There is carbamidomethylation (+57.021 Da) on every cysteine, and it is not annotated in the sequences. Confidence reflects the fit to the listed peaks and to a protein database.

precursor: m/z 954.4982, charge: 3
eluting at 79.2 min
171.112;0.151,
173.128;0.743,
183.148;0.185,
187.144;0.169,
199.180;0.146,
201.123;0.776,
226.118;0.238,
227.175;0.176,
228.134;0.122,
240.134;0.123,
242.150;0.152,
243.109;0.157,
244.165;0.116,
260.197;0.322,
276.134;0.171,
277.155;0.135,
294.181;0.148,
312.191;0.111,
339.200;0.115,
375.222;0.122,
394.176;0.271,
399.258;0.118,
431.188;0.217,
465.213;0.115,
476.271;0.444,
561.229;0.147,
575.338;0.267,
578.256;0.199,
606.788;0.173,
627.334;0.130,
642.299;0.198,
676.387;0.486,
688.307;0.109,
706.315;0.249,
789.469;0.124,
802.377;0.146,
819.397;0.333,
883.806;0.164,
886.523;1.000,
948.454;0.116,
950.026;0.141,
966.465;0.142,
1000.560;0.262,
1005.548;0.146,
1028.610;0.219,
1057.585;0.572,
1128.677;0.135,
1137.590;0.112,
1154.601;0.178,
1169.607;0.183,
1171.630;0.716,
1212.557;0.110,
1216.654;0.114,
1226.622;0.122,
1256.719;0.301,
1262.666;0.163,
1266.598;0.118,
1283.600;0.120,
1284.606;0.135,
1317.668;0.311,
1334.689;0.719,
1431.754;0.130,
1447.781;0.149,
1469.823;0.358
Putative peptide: STNQFQIFYTALLYNGNPITVTDLK, probability 99%
Modifications: none | Calculated mass: 2860.4647 Da | Species: Drosophila melanogaster | Precursor neutral mass: 2860.473 Da | Stretches of unproven order: S1-Q4, Y9-L12, L24-K25
Interpreted peaks:
171.112;0.151 unassigned,
173.128;0.743 int. TV-CO,
183.148;0.185 unassigned,
187.144;0.169 unassigned,
199.180;0.146 int. LL-CO,
201.123;0.776 int. TV,
226.118;0.238 unassigned,
227.175;0.176 int. LL,
228.134;0.122 unassigned,
240.134;0.123 unassigned,
242.150;0.152 int. QI,
243.109;0.157 int. NQ,
244.165;0.116 unassigned,
260.197;0.322 y2,
276.134;0.171 int. QF,
277.155;0.135 int. LY,
294.181;0.148 int. PIT-H2O,
312.191;0.111 int. PIT,
339.200;0.115 unassigned,
375.222;0.122 y3,
394.176;0.271 unassigned,
399.258;0.118 int. TALL,
431.188;0.217 b4,
465.213;0.115 unassigned,
476.271;0.444 y4,
561.229;0.147 b5-NH3,
575.338;0.267 y5,
578.256;0.199 b5,
606.788;0.173 unassigned,
627.334;0.130 int. PITVTD,
642.299;0.198 unassigned,
676.387;0.486 y6,
688.307;0.109 b6-H2O,
706.315;0.249 b6,
789.469;0.124 y7,
802.377;0.146 b7-NH3,
819.397;0.333 b7,
883.806;0.164 unassigned,
886.523;1.000 y8,
948.454;0.116 b8-H2O,
950.026;0.141 unassigned,
966.465;0.142 b8,
1000.560;0.262 y9,
1005.548;0.146 unassigned,
1028.610;0.219 unassigned,
1057.585;0.572 y10,
1128.677;0.135 unassigned,
1137.590;0.112 unassigned,
1154.601;0.178 y11-NH3,
1169.607;0.183 unassigned,
1171.630;0.716 y11,
1212.557;0.110 b10-H2O,
1216.654;0.114 unassigned,
1226.622;0.122 unassigned,
1256.719;0.301 unassigned,
1262.666;0.163 unassigned,
1266.598;0.118 unassigned,
1283.600;0.120 b11-H2O,
1284.606;0.135 b11-H2O 13C,
1317.668;0.311 y12-NH3,
1334.689;0.719 y12,
1431.754;0.130 unassigned,
1447.781;0.149 y13,
1469.823;0.358 unassigned

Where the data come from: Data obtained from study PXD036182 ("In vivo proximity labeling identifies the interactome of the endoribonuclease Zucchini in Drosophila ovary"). Sample source (organism): Drosophila melanogaster. The enzyme used for digestion was trypsin. Tandem mass spectra were obtained on Orbitrap Eclipse by means of HCD fragmentation.